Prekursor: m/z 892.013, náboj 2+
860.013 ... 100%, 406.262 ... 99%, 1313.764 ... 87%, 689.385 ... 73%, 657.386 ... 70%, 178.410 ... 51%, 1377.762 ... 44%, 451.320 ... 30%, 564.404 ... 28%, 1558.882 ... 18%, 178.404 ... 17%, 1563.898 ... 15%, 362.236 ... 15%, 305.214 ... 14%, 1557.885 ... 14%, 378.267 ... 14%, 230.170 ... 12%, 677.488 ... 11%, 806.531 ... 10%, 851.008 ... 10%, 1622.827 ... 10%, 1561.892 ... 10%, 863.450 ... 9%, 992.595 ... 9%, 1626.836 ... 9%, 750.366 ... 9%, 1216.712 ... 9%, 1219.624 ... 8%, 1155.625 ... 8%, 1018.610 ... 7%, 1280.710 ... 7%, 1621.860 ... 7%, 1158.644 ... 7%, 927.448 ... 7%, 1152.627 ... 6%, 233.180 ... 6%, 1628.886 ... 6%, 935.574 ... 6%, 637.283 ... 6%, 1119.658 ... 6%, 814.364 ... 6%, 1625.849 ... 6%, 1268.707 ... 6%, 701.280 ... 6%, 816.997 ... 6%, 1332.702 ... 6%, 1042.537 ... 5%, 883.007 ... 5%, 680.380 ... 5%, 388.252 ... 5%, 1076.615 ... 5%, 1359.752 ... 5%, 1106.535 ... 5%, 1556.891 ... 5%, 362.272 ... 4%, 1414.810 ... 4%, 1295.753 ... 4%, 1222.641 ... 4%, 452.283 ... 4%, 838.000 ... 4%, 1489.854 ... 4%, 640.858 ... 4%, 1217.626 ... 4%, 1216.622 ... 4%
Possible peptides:
1. (+304.21)-TPPTM(+15.99)EEILK(+304.21)	99%
Elemental formula: C67[13C]14H137N13[15N]4O24S
Intensity explained: 68%
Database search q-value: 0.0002
Source protein: NADH dehydrogenase [ubiquinone] 1 alpha subcomplex assembly factor 2 (NDUFAF2, Q8N183)
Organism: Homo sapiens
Measured neutral mass: 1782.011 Da
Order not fixed by the main ion series: P3-M5
Peak labels:
860.013 ... 100% (prec-CH4SO 2+), 406.262 ... 99% (b1), 1313.764 ... 87% (y9-CH4SO), 689.385 ... 73% (y9 2+), 657.386 ... 70% (y9-CH4SO 2+), 178.410 ... 51% (none), 1377.762 ... 44% (y9), 451.320 ... 30% (y1), 564.404 ... 28% (y2), 1558.882 ... 18% (none), 178.404 ... 17% (none), 1563.898 ... 15% (none), 362.236 ... 15% (none), 305.214 ... 14% (intact tag), 1557.885 ... 14% (none), 378.267 ... 14% (a1), 230.170 ... 12% (none), 677.488 ... 11% (y3), 806.531 ... 10% (y4), 851.008 ... 10% (none), 1622.827 ... 10% (none), 1561.892 ... 10% (none), 863.450 ... 9% (none), 992.595 ... 9% (none), 1626.836 ... 9% (none), 750.366 ... 9% (none), 1216.712 ... 9% (y8-CH4SO), 1219.624 ... 8% (b8), 1155.625 ... 8% (b8-CH4SO), 1018.610 ... 7% (y6-CH4SO), 1280.710 ... 7% (y8), 1621.860 ... 7% (none), 1158.644 ... 7% (none), 927.448 ... 7% (none), 1152.627 ... 6% (none), 233.180 ... 6% (none), 1628.886 ... 6% (none), 935.574 ... 6% (y5), 637.283 ... 6% (none), 1119.658 ... 6% (y7-CH4SO), 814.364 ... 6% (none), 1625.849 ... 6% (none), 1268.707 ... 6% (b9-CH4SO), 701.280 ... 6% (int PPTM(+15.99)EE), 816.997 ... 6% (none), 1332.702 ... 6% (b9), 1042.537 ... 5% (b7-CH4SO), 883.007 ... 5% (prec-H2O 2+), 680.380 ... 5% (y9-H2O 2+), 388.252 ... 5% (none), 1076.615 ... 5% (none), 1359.752 ... 5% (y9-H2O), 1106.535 ... 5% (b7), 1556.891 ... 5% (none), 362.272 ... 4% (none), 1414.810 ... 4% (none), 1295.753 ... 4% (none), 1222.641 ... 4% (none), 452.283 ... 4% (none), 838.000 ... 4% (none), 1489.854 ... 4% (none), 640.858 ... 4% (y8 2+), 1217.626 ... 4% (none), 1216.622 ... 4% (none)

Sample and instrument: Sample source (organism): Homo sapiens. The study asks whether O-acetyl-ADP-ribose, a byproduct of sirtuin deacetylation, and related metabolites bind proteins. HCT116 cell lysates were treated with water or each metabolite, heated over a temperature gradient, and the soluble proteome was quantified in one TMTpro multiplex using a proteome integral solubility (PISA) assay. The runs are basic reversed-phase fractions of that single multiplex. Recorded for this sample: strain: HCT116; material: cell lysate; extract: soluble fraction after 48-58 °C heat gradient; multiplexed treatments: water control, O-acetyl-ADP-ribose, ADP-ribose, nicotinamide, NAD, AMP (1 mM each). The proteins underwent trypsin digestion. The spectra come from Orbitrap Fusion Lumos, and fragmentation was by HCD.